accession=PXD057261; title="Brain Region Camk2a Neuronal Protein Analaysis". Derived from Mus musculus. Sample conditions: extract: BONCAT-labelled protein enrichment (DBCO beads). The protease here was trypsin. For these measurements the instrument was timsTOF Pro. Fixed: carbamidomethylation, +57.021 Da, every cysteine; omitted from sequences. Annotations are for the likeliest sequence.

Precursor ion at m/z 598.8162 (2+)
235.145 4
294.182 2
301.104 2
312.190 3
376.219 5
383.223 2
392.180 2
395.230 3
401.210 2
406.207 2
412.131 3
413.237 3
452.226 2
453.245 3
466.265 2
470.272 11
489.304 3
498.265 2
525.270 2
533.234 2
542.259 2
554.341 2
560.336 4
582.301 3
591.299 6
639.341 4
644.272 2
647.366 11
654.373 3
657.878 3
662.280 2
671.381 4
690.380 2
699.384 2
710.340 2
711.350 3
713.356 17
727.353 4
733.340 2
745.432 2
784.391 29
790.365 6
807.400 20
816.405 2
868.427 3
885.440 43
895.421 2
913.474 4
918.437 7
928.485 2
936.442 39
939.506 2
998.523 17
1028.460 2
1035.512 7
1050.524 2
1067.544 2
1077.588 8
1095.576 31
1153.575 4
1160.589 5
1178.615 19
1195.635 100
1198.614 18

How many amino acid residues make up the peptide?
11 residues.

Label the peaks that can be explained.
294.18	b3-H2O
312.19	b3
395.23	b4-H2O
413.24	b4
453.25	y4-NH3
466.27	b5-H2O
470.27	y4
710.34	b7-NH3
713.36	y6
727.35	b7
784.39	y7
885.44	y8
998.52	y9
1095.58	y10

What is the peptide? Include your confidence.
* TPLTADQPPTR 99%

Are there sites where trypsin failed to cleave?
It has none.